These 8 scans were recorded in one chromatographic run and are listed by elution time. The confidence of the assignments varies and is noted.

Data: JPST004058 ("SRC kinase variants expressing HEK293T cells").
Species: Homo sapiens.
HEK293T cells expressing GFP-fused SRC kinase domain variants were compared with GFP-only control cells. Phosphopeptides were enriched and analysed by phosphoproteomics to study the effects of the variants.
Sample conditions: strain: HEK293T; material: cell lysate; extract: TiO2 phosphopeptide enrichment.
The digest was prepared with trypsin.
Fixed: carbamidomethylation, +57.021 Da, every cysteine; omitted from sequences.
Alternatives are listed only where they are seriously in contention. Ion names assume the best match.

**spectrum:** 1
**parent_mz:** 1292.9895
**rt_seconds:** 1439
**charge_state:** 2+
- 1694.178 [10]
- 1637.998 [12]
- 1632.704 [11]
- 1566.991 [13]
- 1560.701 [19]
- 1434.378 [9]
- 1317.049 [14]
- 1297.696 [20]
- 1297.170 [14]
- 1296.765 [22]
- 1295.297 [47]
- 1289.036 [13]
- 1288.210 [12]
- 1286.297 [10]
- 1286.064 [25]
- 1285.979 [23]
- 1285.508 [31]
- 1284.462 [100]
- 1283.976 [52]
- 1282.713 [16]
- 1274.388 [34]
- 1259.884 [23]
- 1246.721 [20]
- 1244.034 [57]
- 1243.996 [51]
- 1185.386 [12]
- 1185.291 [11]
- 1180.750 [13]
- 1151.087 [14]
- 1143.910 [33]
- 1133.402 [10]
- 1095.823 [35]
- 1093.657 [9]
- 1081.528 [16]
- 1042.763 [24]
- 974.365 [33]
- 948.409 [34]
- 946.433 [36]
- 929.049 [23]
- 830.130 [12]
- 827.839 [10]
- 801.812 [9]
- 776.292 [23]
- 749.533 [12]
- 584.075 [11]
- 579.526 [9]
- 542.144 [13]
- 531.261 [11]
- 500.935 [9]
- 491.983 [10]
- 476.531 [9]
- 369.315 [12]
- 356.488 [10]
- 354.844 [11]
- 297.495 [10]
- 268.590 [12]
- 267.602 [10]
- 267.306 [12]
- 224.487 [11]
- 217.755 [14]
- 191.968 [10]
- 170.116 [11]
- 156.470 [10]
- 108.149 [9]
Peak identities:
y8 946.433
b7 776.292
b11 1274.388
b9-H2O 974.365
precursor-H3PO4++ 1243.996
precursor-H2O++ 1283.976
precursor-NH3++ 1284.462
Candidates, best first: {"CQTAEADSES[Phospho]DHEVPEPESEMK": "30%", "CQTAEADS[Phospho]ESDHEVPEPESEMK": "25%", "none of these": "45%"}
The fragments leave the site open.
Measured neutral mass: 2583.964 Da

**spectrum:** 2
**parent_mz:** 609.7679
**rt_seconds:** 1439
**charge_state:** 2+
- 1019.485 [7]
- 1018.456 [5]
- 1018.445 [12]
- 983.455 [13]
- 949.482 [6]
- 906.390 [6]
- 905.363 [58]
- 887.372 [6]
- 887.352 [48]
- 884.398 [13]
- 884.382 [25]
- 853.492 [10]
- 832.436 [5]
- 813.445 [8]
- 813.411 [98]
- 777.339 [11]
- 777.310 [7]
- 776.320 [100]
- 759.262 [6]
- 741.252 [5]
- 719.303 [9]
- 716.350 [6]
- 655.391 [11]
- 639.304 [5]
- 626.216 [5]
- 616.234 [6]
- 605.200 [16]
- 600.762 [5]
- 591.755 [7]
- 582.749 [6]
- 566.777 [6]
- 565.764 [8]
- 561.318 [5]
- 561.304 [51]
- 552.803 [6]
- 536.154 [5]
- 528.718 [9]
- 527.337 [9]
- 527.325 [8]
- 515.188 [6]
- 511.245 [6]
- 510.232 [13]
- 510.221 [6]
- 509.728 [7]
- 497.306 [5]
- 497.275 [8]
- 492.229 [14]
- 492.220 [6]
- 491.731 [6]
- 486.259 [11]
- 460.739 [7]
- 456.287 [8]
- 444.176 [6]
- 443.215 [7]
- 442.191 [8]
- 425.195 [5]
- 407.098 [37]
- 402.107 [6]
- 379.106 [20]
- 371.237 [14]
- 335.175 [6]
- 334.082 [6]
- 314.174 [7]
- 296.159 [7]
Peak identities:
y5 719.303
y6 776.320
y7 905.363
y8 1018.445
y8++ 509.728
b3 314.174
b4 443.215
y7-H2O 887.352
y7-H2O++ 444.176
b3-H2O 296.159
b4-H2O 425.195
precursor-H2O++ 600.762
internal GTY[Phospho] 402.107
internal GTY[Phospho]I 515.188
Candidates, best first: {"EAIEGTY[Phospho]IDK": "90%"}
Theoretical neutral mass: 1217.5217 Da; Protein match: Small ribosomal subunit protein uS17 (RPS11, P62280); Measured neutral mass: 1217.521 Da

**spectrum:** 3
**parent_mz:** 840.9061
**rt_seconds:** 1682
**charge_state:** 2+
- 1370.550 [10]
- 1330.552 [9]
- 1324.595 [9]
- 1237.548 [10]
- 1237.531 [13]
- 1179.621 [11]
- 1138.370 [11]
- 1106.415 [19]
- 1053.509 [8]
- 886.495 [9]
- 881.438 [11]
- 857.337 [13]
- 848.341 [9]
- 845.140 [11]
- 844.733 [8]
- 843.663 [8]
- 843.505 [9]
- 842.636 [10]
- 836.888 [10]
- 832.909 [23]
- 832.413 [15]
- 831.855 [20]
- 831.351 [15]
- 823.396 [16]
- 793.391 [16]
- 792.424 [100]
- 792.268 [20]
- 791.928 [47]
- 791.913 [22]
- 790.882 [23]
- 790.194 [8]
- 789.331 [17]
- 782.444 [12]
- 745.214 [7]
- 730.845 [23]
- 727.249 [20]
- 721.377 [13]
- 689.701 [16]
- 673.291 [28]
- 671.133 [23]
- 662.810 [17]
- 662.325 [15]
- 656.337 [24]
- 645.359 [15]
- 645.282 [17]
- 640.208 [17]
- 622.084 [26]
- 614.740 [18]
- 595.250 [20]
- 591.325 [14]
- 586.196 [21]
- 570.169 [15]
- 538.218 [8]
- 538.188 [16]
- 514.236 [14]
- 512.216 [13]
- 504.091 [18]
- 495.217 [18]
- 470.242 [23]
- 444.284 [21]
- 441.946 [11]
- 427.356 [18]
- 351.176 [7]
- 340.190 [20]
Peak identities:
y4 444.284
y8 886.495
y9 1053.509
y12 1324.595
y12++ 662.810
b11 1237.531
b3-NH3 340.190
b9-H3PO4++ 470.242
precursor-H3PO4++ 791.913
precursor-NH3++ 832.413
precursor-NH3++ 13C 832.909
Candidates, best first: {"KIDPSSS[Phospho]LEAEPLSK": "50%", "KIDPSS[Phospho]SLEAEPLSK": "20%", "KIDPS[Phospho]SSLEAEPLSK": "20%"}
The fragments leave the site open.
Protein match: Treslin (TICRR, Q7Z2Z1); Measured neutral mass: 1679.798 Da

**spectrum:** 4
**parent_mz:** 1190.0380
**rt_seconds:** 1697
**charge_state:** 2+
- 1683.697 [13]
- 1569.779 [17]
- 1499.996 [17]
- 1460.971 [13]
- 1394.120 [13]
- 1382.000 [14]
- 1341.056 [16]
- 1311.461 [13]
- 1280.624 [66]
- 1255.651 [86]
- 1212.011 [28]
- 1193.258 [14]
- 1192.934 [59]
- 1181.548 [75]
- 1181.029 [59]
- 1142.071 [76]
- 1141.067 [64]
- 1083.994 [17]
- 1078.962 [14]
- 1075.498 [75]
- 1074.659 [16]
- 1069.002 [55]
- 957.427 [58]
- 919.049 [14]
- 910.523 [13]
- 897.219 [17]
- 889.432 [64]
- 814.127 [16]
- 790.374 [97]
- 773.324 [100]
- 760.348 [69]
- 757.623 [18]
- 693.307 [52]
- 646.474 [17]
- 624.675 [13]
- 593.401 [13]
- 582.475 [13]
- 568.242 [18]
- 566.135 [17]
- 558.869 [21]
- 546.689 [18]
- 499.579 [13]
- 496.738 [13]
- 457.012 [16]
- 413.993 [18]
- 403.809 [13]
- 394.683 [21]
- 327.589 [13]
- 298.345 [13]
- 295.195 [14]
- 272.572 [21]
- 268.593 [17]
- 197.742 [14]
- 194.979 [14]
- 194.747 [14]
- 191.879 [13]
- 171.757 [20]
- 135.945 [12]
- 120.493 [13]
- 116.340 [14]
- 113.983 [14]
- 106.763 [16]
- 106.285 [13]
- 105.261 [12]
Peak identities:
y6 693.307
y8 889.432
y12 1255.651
y20++ 1075.498
b9 957.427
y7-NH3 773.324
precursor-H3PO4++ 1141.067
precursor-H2O++ 1181.029
precursor-NH3++ 1181.548
Candidates, best first: {"NDHLTSTTSS[Phospho]PGVIVPESSENK": "55%", "none of these": "45%"}
Measured neutral mass: 2378.061 Da

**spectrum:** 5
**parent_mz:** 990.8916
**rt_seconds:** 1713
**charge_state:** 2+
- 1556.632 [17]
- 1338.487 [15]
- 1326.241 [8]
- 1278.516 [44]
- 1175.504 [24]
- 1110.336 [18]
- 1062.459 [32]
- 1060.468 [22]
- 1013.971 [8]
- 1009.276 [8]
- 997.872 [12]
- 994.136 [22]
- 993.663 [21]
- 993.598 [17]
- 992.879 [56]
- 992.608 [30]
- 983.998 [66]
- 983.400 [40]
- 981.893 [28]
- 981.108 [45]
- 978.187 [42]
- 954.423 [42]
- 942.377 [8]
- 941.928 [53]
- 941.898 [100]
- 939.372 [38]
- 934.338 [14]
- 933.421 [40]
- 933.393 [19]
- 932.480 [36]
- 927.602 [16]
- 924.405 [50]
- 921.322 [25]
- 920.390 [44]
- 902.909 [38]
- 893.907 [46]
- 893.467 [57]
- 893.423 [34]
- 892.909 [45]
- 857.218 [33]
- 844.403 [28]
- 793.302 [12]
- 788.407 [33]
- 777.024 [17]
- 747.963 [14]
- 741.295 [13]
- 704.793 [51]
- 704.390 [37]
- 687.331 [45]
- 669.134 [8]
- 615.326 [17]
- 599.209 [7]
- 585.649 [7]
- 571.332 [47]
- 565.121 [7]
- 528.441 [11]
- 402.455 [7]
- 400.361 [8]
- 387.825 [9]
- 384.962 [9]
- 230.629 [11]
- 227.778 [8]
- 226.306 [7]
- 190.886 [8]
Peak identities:
y7 844.403
y9 1060.468
y10 1175.504
y13 1556.632
b7 921.322
precursor-H3PO4++ 941.898
precursor-H2O++ 981.893
Candidates, best first: {"RTS[Phospho]S[Phospho]TLDSEGTFNSYR": "30%", "RTSS[Phospho]T[Phospho]LDSEGTFNSYR": "15%", "RT[Phospho]SS[Phospho]TLDSEGTFNSYR": "15%", "RTS[Phospho]ST[Phospho]LDSEGTFNSYR": "15%", "none of these": "25%"}
The fragments leave the site open.
Measured neutral mass: 1979.769 Da

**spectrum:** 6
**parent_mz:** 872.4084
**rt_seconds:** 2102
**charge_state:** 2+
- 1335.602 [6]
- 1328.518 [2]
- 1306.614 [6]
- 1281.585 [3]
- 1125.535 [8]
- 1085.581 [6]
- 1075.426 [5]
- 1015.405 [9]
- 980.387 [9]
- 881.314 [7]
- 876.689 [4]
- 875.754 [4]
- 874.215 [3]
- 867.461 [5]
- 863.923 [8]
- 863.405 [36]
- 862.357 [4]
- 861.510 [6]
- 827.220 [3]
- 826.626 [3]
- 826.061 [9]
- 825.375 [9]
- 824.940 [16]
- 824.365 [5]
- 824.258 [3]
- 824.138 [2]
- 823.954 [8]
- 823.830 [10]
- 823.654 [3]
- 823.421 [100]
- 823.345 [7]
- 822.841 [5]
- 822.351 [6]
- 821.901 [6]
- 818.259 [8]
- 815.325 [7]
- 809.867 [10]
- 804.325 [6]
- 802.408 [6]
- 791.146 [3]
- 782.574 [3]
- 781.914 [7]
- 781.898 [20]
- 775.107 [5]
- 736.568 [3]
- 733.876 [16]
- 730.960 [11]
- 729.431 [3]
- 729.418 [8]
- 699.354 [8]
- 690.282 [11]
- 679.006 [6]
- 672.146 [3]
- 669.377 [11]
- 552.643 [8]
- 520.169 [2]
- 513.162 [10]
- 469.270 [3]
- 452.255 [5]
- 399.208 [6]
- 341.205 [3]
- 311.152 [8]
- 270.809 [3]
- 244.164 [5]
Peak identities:
y2 244.164
y4 469.270
y6 729.431
y9 1085.581
y13++ 781.898
b8 1015.405
y4-NH3 452.255
b6-H3PO4 690.282
b7-H3PO4 804.325
precursor-H3PO4++ 823.421
precursor-H2O++ 863.405
Candidates, best first: {"T[Phospho]PENHENLFLQPPK": "99%"}
Theoretical neutral mass: 1742.8029 Da; Protein match: Lysine-specific demethylase 3B (KDM3B, Q7LBC6); Measured neutral mass: 1742.802 Da

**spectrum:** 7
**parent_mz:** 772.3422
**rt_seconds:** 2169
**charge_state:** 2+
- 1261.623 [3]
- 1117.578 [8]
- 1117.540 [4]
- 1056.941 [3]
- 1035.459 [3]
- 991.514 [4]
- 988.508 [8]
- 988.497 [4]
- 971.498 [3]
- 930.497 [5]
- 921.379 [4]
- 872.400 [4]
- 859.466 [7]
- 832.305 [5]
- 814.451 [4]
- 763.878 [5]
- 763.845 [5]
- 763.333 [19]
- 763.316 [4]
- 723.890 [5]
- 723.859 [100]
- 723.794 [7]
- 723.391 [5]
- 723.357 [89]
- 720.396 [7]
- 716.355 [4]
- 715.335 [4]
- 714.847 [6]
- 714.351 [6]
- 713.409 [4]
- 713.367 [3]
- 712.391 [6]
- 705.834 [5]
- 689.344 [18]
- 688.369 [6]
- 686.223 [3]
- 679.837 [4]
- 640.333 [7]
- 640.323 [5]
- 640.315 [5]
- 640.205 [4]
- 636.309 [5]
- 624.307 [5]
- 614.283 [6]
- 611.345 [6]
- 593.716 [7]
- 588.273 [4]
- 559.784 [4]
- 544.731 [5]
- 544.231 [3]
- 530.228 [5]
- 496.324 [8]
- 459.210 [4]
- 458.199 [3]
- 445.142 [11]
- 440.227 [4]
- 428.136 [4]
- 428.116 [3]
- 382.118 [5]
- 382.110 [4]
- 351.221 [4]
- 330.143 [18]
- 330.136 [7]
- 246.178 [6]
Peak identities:
y2 246.178
y4 496.324
y5 611.345
y6 712.391
y7 859.466
y8 988.508
y10++ 640.323
b3 428.116
b6 832.305
y8-NH3 971.498
y10-H2O 1261.623
y11-H2O++ 679.837
b3-H3PO4 330.143
b4-H3PO4 458.199
b9-H3PO4++ 544.231
precursor-H3PO4++ 723.357
precursor-H2O++ 763.333
precursor-NH3++ 763.845
precursor-H3PO4++ 13C 723.859
Candidates, best first: {"S[Phospho]PYQEFTDHLVK": "99%"}
Theoretical neutral mass: 1542.6756 Da; Protein match: Small ribosomal subunit protein uS5 (RPS2, P15880); Measured neutral mass: 1542.670 Da

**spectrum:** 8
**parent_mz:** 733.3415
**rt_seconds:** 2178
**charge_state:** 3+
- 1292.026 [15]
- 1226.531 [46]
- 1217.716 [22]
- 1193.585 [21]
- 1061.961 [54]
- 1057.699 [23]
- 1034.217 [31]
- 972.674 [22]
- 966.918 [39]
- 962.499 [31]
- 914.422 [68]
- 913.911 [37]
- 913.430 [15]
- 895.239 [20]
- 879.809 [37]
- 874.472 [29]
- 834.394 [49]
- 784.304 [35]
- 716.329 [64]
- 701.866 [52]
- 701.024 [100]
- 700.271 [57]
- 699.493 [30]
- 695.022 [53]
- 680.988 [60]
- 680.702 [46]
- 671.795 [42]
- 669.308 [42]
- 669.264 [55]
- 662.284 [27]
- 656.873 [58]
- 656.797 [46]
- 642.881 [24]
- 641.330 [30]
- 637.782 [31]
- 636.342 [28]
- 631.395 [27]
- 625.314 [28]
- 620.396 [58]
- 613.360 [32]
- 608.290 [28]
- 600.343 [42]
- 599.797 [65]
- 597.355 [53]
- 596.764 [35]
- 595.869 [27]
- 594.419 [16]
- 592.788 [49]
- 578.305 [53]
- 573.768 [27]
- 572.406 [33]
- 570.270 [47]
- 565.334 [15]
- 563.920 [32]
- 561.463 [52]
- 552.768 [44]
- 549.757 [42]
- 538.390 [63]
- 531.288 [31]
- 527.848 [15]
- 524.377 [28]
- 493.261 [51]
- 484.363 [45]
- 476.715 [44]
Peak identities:
y5 631.395
y8 962.499
y10 1226.531
y15++ 913.911
b12++ 662.284
b14++ 784.304
Candidates, best first: {"GTVNVTREDS[Phospho]PSEDPVFLR": "80%", "GTVNVT[Phospho]REDSPSEDPVFLR": "5%", "none of these": "15%"}
The fragments leave the site open.
Protein match: cGMP-dependent protein kinase 1 (PRKG1, Q13976); Measured neutral mass: 2197.003 Da